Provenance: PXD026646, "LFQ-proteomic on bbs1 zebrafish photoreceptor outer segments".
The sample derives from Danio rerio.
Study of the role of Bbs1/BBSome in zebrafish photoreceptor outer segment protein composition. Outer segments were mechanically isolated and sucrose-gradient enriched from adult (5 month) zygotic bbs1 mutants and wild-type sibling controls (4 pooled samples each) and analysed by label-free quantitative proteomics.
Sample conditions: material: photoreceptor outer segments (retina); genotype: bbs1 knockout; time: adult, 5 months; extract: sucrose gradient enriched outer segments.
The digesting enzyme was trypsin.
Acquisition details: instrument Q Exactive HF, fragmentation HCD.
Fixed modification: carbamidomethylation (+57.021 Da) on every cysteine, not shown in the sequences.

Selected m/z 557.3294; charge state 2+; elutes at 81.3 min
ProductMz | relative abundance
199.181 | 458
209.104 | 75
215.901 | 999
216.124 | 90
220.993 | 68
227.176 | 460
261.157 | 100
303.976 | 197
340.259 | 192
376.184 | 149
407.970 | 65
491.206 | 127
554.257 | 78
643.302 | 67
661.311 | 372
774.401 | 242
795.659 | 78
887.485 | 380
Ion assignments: 261.157 -> y3 +GGK, 376.184 -> y4 +N[+0.9840], 491.206 -> y5 +D, 661.311 -> y7 +GL, 774.401 -> y8 +L, 887.485 -> y9 +L, 227.176 -> b2 +IL, 340.259 -> b3 +L, 643.302 -> y7-H2O, 199.181 -> a2
Sequences that fit:
1. ILLLGLDN[+0.9840]GGK (very high)
Molecular formula: C50H88N12O16 | Monoisotopic mass: 1112.6441 Da | Share of listed intensity explained: 61% | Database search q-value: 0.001 | Precursor neutral mass: 1112.644 Da | Residues the ladder does not order: G5-L6, G9-K11